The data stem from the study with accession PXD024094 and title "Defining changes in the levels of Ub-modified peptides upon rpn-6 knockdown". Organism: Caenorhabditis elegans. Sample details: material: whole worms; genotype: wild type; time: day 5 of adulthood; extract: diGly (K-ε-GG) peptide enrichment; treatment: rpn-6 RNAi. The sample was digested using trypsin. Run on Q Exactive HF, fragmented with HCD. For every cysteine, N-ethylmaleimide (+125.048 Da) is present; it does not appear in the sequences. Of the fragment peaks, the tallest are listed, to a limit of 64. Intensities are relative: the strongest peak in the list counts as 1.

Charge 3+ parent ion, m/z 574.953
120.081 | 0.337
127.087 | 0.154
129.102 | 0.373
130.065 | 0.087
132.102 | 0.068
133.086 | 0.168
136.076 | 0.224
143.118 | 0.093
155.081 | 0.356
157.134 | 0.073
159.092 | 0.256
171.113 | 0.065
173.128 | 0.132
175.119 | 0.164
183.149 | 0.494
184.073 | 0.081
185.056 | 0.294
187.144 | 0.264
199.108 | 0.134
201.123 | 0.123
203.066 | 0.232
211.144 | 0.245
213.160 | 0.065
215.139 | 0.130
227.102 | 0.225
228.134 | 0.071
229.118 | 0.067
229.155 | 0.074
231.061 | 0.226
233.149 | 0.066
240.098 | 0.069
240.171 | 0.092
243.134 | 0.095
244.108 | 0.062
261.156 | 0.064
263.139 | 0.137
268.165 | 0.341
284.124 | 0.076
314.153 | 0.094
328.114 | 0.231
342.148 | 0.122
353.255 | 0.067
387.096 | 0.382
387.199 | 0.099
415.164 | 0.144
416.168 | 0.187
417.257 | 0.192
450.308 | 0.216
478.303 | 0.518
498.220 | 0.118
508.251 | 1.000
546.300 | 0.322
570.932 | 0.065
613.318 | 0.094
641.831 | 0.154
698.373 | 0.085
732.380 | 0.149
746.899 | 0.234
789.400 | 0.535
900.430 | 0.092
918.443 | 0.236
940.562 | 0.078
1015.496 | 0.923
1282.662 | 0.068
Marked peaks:
175.12	y1 +R
417.26	y2 +K[GG]
546.30	y3 +E
732.38	y4 +W
789.40	y5 +G
918.44	y6 +E
1015.50	y7 +P
508.25	y7 2+
613.32	y9 2+ +PL
1282.66	y10 +G
641.83	y10 2+
698.37	y11 2+ +L
746.90	y12 2+ +P
231.06	b2 +DD
328.11	b3 +P
498.22	b5 +LG
900.43	y6-H2O
203.07	a2
127.09	int GP-CO
143.12	int LG-CO
155.08	int GP
171.11	int LG
183.15	int PL-CO
199.11	int PE-CO
211.14	int PL
227.10	int PE
244.11	int GW
268.17	int PLG
284.12	int PEG
478.30	int PLGPL
159.09	W immonium
Candidates, best first:
1. DDPLGPLPEGWEK[GG]R [almost certain]
Modifications: a diglycine remnant of ubiquitin on K13 | Matched intensity: 64% | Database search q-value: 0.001 | Protein match: E3 ubiquitin-protein ligase wwp-1 (wwp-1, Q9N2Z7)